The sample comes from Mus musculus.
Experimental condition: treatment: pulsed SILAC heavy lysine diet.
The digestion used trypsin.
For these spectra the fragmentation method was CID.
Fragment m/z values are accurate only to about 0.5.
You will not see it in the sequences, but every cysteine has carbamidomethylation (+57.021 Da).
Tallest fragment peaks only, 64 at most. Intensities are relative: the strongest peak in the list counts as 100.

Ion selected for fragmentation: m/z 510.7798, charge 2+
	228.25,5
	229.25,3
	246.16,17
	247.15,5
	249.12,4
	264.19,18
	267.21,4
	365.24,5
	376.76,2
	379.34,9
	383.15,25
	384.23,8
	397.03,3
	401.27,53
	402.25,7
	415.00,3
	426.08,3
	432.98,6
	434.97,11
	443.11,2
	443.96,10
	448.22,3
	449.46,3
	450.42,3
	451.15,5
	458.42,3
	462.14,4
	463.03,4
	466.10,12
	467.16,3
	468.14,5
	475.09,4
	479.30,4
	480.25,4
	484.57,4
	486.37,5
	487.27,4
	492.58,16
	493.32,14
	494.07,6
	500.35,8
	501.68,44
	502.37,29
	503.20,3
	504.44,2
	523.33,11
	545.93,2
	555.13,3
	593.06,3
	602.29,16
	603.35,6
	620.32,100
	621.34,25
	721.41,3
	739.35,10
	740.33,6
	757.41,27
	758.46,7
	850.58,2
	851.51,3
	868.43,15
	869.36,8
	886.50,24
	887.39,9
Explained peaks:
620.32 y6
401.27 b3
501.68 prec-H2O 2+
757.41 y7
621.34 y6 iso1
383.15 b3-H2O
886.50 y8
264.19 b2
246.16 b2-H2O
602.29 y6-H2O
868.43 b8
523.33 y5
434.97 b8 2+ or y8-H2O 2+
739.35 b7
443.96 y8 2+
887.39 y8 iso1
379.34 y7 2+
869.36 b8 iso1
758.46 y7 iso1
402.25 b3 iso1
721.41 b7-H2O
448.22 y4-H2O
851.51 b8-NH3
Proposed sequence: K[Label:13C(6)]EHPGPSEK[Label:13C(6)] (high)
Modified residues: a heavy SILAC label on K1 and a heavy SILAC label on K9
Theoretical neutral mass: 1019.5439 Da
Precursor mass error: +1.2 ppm
Explained intensity: 68%
Bonds covered: 6 of 8
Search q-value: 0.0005
Observed mass: 1019.545 Da
Order not shown by the fragments: G5-S7